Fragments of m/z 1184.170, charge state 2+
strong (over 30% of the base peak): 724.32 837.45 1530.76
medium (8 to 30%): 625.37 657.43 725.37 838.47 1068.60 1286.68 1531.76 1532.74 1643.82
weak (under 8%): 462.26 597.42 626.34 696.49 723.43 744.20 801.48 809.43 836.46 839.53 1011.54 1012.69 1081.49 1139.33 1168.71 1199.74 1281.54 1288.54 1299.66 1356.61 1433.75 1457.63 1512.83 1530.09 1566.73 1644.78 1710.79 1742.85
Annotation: 657.43 is y4+ | 801.48 is y6+ +GS | 1011.54 is y8+ +PL | 1068.60 is y9+ +G | 1199.74 is y10+ +M | 1286.68 is y11+ +S | 1433.75 is y12+ +F | 1530.76 is y13+ +P | 1643.82 is y14+ +I | 1742.85 is y15+ +V | 462.26 is b2+ +[TMT6plex]-TM | 625.37 is b3+ +Y | 724.32 is b4+ +V | 837.45 is b5+ +I | 1081.49 is b7+ +PF | 1168.71 is b8+ +S | 1299.66 is b9+ +M | 1356.61 is b10+ +G | 1566.73 is b12+ +PL | 1710.79 is b14+ +GS | 1512.83 is y13-H2O+ | 1281.54 is b9-H2O+ | 597.42 is a3+ | 696.49 is a4+ | 809.43 is a5+ | 626.34 is b3+ M+1 | 725.37 is b4+ M+1 | 838.47 is b5+ M+1 | 1012.69 is y8+ M+1 | 1531.76 is y13+ M+1 | 1644.78 is y14+ M+1
Proposed peptide: [TMT6plex]-TMYVIPFSMGPLGSPLAK[TMT6plex] 99%
Modified residues: a TMT 6/10/11-plex tag on the N-terminus and a TMT 6/10/11-plex tag on K18 | Elemental formula: C105[13C]8H181N21[15N]2O27S2 | Protein: Phosphoenolpyruvate carboxykinase, cytosolic [GTP] (Pck1, Q9Z2V4) | Position in protein: 138-155 | Neutral mass: 2366.325 Da

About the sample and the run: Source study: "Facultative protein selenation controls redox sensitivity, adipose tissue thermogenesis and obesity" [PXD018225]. The analysed material came from Mus musculus. Proteolysis was carried out with trypsin. Instrument: LTQ Orbitrap Velos, CID. Low-resolution MS/MS; allow 0.5 m/z on fragment masses.